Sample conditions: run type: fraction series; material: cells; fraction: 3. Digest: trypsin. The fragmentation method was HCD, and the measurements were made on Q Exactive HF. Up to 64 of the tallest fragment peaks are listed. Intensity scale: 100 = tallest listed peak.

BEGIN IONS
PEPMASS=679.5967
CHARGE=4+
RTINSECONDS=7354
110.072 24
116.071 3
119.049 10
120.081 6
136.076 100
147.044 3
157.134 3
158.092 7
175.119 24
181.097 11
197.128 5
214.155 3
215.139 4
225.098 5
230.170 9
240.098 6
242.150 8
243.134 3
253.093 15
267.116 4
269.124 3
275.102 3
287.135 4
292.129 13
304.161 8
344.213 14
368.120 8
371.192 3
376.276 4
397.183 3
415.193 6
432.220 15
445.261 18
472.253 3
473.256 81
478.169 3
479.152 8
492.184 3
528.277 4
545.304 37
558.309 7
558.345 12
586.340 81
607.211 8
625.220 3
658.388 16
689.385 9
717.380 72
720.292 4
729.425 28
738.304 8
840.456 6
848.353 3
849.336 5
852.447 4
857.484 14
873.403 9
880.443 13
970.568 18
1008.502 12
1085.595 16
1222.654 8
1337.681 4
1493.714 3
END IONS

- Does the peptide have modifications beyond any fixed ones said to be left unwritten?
  Yes - a TMT 6/10/11-plex tag on the N-terminus.

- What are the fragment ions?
  175.119	y1
304.161	y2
432.220	y3
545.304	y4
658.388	y5
729.425	y6
857.484	y7
970.568	y8
1085.595	y9
1222.654	y10
1337.681	y11
344.213	b1
473.256	b2
586.340	b3
717.380	b4
880.443	b5
1008.502	b6
1493.714	b10
873.403	b12 2+
158.092	y1-NH3
287.135	y2-NH3
415.193	y3-NH3
528.277	y4-NH3
840.456	y7-NH3
445.261	a2
558.345	a3
689.385	a4
852.447	a5
214.155	int QL-CO
215.139	int EL-CO
225.098	int DH-CO
242.150	int QL
243.134	int EL
253.093	int DH
292.129	int YQ
368.120	int DHD
371.192	int QLE
110.072	Imm-H
136.076	Imm-Y
230.170	intact tag

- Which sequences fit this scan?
  (+229.16)-NELMYQLEQDHDLQAILQER
Conf.: 99%

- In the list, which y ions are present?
  y1, y2, y3, y4, y5, y6, y7, y8, y9, y10 and y11.

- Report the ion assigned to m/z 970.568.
  m/z 970.568 is assigned as y8, that is, the last 8 residues (LQAILQER), charge 1+.

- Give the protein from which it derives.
  ATP-dependent RNA helicase A (DHX9, Q08211), residues 366 to 385.

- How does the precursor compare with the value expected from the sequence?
  The mass error is +1.5 ppm, as the calculated m/z is 679.5957.